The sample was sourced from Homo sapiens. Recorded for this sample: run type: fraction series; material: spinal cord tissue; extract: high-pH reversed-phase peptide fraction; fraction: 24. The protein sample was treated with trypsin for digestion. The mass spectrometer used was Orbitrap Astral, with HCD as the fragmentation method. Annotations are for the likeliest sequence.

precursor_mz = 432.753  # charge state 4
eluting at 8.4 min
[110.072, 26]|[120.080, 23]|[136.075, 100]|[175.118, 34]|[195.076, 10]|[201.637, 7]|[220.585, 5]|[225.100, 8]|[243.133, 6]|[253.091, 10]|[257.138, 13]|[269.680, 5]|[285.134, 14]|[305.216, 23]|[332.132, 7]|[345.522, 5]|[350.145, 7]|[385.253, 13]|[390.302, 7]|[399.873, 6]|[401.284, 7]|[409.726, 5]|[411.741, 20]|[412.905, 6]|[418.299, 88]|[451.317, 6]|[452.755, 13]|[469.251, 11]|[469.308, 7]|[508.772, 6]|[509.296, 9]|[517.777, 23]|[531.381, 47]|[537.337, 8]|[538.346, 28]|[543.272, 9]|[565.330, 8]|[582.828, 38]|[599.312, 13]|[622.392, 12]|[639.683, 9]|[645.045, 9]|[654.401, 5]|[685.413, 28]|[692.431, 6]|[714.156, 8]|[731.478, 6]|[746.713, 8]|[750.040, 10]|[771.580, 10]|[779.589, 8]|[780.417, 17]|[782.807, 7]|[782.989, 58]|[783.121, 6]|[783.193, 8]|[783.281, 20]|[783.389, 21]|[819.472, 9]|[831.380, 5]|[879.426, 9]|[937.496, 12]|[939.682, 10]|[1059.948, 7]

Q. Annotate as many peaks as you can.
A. imm(H) at 110.07, imm(F) at 120.08, imm(Y) at 136.08, y1 at 175.12, int(DH) at 253.09, int(HF-CO) at 257.14, y4++ at 269.68, int(HF) at 285.13, cleaved tag at 305.22, y8+++ at 345.52, int(PDH) at 350.15, a1 at 390.30, y9+++ at 399.87, y3 at 401.28, y6++ at 411.74, b1 at 418.30, y7++ at 469.25, y8-H2O++ at 508.77, y8++ at 517.78, b2 at 531.38, y4 at 538.35, y9++ at 599.31, y5 at 685.41, y7 at 937.50

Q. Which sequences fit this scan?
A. [TMTpro]-LLYPDHFHLLR
P(correct): 99%
Alternative assignments: -